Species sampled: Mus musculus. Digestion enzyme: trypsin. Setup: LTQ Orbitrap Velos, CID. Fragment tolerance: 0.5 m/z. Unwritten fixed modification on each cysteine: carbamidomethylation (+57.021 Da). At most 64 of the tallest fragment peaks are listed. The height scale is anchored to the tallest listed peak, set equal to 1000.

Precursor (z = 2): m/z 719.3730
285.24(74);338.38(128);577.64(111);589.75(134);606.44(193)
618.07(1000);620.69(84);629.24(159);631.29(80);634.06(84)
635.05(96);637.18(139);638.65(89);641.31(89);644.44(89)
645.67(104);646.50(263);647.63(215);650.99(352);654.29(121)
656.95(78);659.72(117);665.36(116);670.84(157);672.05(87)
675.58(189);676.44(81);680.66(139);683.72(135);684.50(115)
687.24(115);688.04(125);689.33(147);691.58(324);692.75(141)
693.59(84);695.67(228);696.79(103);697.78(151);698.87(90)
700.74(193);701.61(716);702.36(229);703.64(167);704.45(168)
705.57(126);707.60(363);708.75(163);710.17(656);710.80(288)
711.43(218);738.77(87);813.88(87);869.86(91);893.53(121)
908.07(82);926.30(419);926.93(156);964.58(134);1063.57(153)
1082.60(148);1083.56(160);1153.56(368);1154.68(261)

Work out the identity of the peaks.
b2 285.24
b6-H2O 629.24
y6 644.44
y12^2 650.99
precursor-H2O^2 710.17
b8 893.53
b9 964.58
b10 1063.57
y10 1082.60
y11 1153.56
y11 13C 1154.68

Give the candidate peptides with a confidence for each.
HFAGPHFVAVNNK 99%

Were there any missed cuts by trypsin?
No missed cleavages.